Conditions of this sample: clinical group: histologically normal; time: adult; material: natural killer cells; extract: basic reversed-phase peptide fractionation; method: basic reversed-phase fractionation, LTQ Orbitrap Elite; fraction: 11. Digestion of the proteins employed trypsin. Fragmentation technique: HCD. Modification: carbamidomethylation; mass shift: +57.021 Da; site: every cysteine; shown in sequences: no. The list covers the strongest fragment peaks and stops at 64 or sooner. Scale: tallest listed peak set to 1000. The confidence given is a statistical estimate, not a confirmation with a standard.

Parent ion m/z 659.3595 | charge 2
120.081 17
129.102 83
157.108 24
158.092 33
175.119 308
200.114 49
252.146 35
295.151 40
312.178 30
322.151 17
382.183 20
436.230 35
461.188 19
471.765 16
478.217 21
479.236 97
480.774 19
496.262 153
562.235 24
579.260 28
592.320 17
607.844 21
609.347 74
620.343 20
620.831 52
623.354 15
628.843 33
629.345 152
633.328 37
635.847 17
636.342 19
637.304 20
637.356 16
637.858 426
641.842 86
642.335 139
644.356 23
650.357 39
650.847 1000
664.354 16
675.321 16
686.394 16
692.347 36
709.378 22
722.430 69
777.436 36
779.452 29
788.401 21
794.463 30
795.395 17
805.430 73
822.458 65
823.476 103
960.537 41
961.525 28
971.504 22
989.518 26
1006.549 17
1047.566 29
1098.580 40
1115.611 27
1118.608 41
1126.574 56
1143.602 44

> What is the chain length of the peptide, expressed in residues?
11 residues.

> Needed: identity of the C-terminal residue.
Arginine (R).

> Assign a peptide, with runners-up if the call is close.
(carb)-RASHTLLPSHR, confident, 99%

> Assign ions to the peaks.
{"650.847": "precursor-NH3 2+", "175.119": "y1", "496.262": "y4", "823.476": "y7", "479.236": "y4-NH3", "609.347": "y5", "805.430": "b7-NH3", "722.430": "y6", "822.458": "b7", "1126.574": "b10-NH3", "200.114": "b1", "1143.602": "b10", "960.537": "y8", "1118.608": "y10", "295.151": "y2-NH3", "650.357": "precursor-H2O 2+", "692.347": "b6-NH3", "158.092": "y1-NH3", "312.178": "y2", "794.463": "a7", "1047.566": "y9", "579.260": "b5-NH3", "1115.611": "a10", "989.518": "b9-NH3", "157.108": "y1-H2O", "709.378": "b6", "478.217": "b4-NH3", "382.183": "y3-NH3", "480.774": "y8 2+", "592.320": "y5-NH3", "1006.549": "b9", "322.151": "int PSH", "471.765": "y8-H2O 2+"}